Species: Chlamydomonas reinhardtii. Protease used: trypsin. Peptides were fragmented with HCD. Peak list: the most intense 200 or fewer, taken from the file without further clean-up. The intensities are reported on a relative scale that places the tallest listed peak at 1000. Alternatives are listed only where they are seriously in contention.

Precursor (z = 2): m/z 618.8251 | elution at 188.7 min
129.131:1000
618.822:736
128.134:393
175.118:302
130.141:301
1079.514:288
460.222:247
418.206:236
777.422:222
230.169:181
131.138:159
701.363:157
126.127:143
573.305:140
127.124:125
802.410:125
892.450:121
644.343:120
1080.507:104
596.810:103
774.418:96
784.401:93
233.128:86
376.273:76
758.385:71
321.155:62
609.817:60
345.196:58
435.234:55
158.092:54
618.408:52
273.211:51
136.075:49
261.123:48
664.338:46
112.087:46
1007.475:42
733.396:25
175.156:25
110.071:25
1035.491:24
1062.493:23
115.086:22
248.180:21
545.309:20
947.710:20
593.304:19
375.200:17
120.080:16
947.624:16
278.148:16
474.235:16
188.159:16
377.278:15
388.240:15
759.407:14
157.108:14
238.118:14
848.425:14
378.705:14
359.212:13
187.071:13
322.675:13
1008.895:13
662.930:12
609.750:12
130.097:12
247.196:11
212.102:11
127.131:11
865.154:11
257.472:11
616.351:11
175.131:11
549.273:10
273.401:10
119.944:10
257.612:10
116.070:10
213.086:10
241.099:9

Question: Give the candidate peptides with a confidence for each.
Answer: (tmt)-DDLAGTPYR 0.99

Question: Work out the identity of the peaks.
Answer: 112.087 immonium R-NH3 | 126.127 reporter | 127.124 reporter | 127.131 reporter | 128.134 reporter | 129.131 reporter | 130.141 reporter | 131.138 reporter | 136.075 immonium Y | 157.108 y1-H2O | 158.092 y1-NH3 | 175.118 y1 | 230.169 intact tag | 233.128 internal-PY-CO | 261.123 internal-PY | 321.155 y2-NH3 | 345.196 b1 | 418.206 y3-NH3 | 435.234 y3 | 460.222 b2 | 545.309 a3 | 573.305 b3 | 593.304 y5 | 609.817 p-H2O 2+ | 616.351 a4 | 618.822 p 2+ | 644.343 b4 | 664.338 y6 | 701.363 b5 | 759.407 y7-H2O | 774.418 a6 | 777.422 y7 | 784.401 b6-H2O | 802.410 b6 | 892.450 y8

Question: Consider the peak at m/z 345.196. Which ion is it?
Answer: The peak at m/z 345.196 comes from b1, that is, the first residue (D), charge 1+.

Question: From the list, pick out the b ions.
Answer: b1, b2, b3, b4, b5 and b6.